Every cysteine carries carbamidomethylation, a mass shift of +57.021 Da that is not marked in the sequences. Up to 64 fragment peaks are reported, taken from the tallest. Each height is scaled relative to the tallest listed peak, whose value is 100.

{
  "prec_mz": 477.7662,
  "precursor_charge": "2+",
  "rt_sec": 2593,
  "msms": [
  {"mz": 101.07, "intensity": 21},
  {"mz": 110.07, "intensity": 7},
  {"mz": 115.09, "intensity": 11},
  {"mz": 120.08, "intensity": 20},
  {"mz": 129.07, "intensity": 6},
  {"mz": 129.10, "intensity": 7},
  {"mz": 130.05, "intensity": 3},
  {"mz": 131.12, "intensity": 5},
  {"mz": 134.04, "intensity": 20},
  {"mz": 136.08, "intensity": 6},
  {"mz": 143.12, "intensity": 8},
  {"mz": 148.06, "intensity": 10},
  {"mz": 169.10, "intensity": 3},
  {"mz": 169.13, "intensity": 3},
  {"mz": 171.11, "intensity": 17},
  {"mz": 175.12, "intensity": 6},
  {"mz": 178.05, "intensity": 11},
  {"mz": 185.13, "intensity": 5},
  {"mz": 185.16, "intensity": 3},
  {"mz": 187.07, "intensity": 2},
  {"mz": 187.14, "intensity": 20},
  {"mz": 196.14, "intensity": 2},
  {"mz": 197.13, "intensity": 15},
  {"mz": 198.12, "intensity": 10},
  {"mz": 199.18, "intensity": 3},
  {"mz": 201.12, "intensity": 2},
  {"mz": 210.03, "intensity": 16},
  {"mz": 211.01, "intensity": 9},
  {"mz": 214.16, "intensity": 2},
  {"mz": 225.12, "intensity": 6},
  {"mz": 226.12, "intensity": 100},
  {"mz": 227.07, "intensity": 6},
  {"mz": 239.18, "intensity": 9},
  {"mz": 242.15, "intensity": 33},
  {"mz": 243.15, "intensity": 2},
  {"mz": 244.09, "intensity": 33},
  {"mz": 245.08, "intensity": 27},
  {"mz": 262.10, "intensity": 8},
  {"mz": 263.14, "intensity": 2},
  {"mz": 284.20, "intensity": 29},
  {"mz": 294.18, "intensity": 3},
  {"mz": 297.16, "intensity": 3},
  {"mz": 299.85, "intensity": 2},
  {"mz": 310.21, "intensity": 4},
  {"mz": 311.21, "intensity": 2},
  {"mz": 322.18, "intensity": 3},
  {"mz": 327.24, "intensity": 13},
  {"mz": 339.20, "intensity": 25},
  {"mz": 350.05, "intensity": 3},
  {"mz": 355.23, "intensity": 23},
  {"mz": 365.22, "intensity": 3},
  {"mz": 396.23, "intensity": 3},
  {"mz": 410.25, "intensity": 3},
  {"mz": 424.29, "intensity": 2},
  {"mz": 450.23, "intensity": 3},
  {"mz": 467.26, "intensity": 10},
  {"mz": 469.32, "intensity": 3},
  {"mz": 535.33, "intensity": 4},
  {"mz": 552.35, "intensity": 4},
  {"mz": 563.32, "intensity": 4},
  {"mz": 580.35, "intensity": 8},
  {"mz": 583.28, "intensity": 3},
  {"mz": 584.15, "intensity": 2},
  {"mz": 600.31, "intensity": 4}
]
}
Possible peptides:
#1 LGLAPQIQD, probability 0.80
#2 LGIAPQIQD, probability 0.15
Neutral mass: 953.518 Da
Peak identities (top candidate):
mz,ion
101.07,Q immonium
134.04,y1
143.12,a2
171.11,b2
242.15,int. GLA
244.09,y2-H2O
245.08,y2-NH3
262.10,y2
284.20,b3
297.16,int. APQ
327.24,a4
339.20,int. PQI
355.23,b4
467.26,int. PQIQ
552.35,a6
563.32,b6-NH3
580.35,b6
583.28,y5-NH3
600.31,y5

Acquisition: Sample origin: Mus musculus. Digestion was done with trypsin. Analysis was carried out on Q Exactive HF.